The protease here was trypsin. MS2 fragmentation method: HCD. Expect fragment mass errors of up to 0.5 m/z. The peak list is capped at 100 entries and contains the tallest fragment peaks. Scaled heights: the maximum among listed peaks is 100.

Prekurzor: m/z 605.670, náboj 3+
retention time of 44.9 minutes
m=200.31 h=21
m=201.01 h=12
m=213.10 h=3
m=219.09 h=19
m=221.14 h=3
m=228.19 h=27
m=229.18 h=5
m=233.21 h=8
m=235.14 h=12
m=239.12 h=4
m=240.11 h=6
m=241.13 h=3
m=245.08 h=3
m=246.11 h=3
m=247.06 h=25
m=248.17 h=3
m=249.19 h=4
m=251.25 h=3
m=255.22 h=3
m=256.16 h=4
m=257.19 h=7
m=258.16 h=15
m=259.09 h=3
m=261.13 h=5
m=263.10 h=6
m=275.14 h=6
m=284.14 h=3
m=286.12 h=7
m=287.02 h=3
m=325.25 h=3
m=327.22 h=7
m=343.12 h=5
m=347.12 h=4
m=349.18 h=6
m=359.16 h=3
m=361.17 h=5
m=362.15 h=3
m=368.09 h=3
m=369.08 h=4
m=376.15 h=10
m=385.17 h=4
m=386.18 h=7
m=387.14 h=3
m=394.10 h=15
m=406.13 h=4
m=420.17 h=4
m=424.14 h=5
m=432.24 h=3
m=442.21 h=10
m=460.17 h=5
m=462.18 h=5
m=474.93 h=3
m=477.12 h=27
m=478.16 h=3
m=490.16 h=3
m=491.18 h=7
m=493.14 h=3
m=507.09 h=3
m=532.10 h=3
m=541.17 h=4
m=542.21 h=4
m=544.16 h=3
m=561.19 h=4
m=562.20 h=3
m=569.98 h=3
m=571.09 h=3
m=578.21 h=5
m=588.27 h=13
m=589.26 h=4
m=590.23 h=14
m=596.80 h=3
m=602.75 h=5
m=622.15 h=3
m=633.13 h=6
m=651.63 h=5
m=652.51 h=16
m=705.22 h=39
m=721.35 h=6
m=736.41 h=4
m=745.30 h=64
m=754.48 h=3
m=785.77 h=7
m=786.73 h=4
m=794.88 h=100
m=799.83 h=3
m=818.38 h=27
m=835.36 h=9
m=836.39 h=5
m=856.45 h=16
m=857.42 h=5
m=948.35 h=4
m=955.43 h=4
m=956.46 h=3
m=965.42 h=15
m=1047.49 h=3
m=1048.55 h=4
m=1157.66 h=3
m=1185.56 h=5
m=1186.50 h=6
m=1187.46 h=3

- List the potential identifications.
  NIVWVRPFAVTEQQK
Posterior probability: 99%

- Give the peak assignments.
  a2: 200.31
b2: 228.19
y2-17: 258.16
y2: 275.14
b3: 327.22
y12^2: 745.30
y13^2: 794.88
b14^2: 835.36
y9: 1047.49

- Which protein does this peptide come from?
  Polyketide synthase PksL (pksL, Q05470), residues 1117 to 1131.

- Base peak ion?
  The peak at m/z 794.88 belongs to y13^2, i.e. the last 13 residues (VWVRPFAVTEQQK), charge 2+.

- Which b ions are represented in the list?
  b2, b3 and b14.

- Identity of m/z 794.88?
  The ion y13^2 gives the peak at m/z 794.88; it corresponds to the last 13 residues (VWVRPFAVTEQQK), charge 2+.